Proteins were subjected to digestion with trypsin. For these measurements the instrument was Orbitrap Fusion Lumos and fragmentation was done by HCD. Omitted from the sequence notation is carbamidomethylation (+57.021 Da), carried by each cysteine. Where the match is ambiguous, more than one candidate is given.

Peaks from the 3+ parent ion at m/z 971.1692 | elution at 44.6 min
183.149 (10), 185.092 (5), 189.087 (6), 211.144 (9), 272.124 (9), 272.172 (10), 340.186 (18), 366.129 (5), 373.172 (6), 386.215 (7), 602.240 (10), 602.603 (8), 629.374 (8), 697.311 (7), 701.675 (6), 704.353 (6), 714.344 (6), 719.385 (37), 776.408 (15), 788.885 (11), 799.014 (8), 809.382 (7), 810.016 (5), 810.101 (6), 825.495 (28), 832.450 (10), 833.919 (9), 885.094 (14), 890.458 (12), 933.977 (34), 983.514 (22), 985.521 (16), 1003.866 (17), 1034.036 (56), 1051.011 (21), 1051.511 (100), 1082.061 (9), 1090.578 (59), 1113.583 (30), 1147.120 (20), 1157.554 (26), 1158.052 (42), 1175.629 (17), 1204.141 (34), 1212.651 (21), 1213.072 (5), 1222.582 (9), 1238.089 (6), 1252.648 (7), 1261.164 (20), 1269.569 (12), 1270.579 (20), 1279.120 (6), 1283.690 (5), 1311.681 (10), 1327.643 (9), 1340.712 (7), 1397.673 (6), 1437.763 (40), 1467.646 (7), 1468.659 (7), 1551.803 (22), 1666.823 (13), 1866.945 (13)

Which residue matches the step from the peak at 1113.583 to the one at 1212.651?
Gap: 99.068 | Match: valine (V) | Residue mass: 99.068

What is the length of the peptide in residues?
Number of residues: 28.

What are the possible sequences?
1. TSTTNGGILTVSIDNPGAVQCPVTQKPR (confident)

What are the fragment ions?
1090.578: y20 2+
1034.036: y19 2+
1437.763: y13
719.385: y13 2+
933.977: y17 2+
1204.141: y23 2+
1113.583: y9
825.495: y7
1551.803: y14
983.514: y18 2+
1212.651: y10
1261.164: y24 2+
1147.120: y21 2+
1175.629: y22 2+
985.521: y8
776.408: y14 2+
1866.945: y17
1666.823: y15
890.458: y16 2+
1311.681: y25 2+
602.240: b7-NH3
272.172: y2
833.919: y15 2+
272.124: b3-H2O
1082.061: y20-NH3 2+
629.374: y5
1340.712: y12
1252.648: y24-NH3 2+
714.344: b8-H2O
373.172: b4-H2O
189.087: b2
1283.690: y11

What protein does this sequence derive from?
UAP56-interacting factor (FYTTD1, Q96QD9), residues 222 to 249.